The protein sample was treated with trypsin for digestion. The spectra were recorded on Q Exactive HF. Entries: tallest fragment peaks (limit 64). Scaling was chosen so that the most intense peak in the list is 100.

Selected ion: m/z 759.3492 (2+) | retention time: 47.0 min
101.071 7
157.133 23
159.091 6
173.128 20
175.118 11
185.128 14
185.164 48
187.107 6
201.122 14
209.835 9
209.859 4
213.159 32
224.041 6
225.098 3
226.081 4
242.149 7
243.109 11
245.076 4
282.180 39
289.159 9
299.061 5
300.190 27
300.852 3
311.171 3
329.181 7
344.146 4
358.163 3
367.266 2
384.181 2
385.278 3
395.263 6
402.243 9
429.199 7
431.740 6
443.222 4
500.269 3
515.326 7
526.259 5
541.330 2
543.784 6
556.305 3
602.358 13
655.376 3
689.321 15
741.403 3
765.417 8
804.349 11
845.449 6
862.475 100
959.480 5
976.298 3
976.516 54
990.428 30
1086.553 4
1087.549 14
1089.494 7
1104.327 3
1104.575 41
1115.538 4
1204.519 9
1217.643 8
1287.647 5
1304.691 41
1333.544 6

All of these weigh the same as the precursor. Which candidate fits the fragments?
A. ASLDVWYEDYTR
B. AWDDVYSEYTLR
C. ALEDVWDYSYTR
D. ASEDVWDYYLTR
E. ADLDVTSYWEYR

Answer: C (ALEDVWDYSYTR).

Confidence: 99%
Fragment annotation: a2+ at 157.133; imm. W at 159.091; y1+ at 175.118; b2+ at 185.128; b4+ at 429.199; y4+ at 526.259; y5+ at 689.321; y6+ at 804.349; y7+ at 990.428; y8+ at 1089.494; y9+ at 1204.519
Likely also present: IVSIQNPYSLLNR [z=2] - b2+ at 213.159; y2+ at 289.159; b3+ at 300.190; y3+ at 402.243; y4+ at 515.326; b5+ at 541.330; y5+ at 602.358; b6+ at 655.376; y6+ at 765.417; y7+ at 862.475; y8+ at 976.516; y9+ at 1104.575; y11+ at 1304.691